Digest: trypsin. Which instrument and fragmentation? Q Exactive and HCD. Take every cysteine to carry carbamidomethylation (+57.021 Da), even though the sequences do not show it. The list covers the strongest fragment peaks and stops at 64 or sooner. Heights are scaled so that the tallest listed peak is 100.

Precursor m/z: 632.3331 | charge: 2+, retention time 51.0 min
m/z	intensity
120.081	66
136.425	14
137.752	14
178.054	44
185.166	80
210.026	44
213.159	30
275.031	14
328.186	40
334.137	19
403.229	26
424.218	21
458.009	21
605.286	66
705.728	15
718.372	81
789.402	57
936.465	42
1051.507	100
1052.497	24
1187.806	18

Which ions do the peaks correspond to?
| m/z | ion |
|---|---|
| 403.229 | y3 |
| 605.286 | y5 |
| 718.372 | y6 |
| 789.402 | y7 |
| 1051.507 | y9 |
| 213.159 | b2 |
| 328.186 | b3 |
| 185.166 | a2 |
| 334.137 | DFA internal |
| 120.081 | imm(F) |

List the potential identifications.
#1 VLDFAISDEVR | 99%

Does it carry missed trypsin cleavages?
Count: 0.